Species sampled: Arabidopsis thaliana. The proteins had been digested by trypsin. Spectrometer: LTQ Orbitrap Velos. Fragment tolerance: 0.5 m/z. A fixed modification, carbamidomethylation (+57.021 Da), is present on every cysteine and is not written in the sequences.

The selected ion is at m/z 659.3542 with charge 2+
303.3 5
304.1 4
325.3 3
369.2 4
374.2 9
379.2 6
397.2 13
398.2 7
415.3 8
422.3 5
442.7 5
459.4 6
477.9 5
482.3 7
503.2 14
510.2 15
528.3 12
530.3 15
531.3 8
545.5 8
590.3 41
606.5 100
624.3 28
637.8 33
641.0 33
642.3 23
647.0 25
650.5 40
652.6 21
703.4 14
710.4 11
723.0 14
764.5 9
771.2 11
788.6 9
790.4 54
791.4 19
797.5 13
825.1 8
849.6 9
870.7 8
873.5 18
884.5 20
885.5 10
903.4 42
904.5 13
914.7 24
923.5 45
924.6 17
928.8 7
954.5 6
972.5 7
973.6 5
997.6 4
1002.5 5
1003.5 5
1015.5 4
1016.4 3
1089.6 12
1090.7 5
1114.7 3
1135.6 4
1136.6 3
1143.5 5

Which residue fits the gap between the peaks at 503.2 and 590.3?
The spacing comes out at 87.1. That corresponds to serine (S), residue mass 87.0.

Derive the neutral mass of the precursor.
1316.694 Da = 2 × (m/z − 1.00728).

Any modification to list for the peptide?
No.

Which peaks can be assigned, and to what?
{"790.4": "y7", "903.4": "y8", "590.3": "y5", "650.5": "p-18^2", "791.4": "y7 13C", "510.2": "b5-18", "503.2": "y4", "703.4": "y6", "397.2": "b4-18", "904.5": "y8 13C", "528.3": "b5", "1089.6": "y10", "710.4": "b7-18", "374.2": "y3", "545.5": "y10^2", "415.3": "b4", "1143.5": "b11", "303.3": "y2", "1090.7": "y10 13C", "1002.5": "y9", "997.6": "b10-18", "1015.5": "b10"}

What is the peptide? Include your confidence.
EVSVISISEAQR [confident, 99%]

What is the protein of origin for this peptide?
Symplekin (AXX17_At1g27980, A0A178WK22), residues 983 to 994; number of other genes with the same peptide: 6.

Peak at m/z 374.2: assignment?
That peak, m/z 374.2, is y3: the last 3 residues (AQR), charge 1+.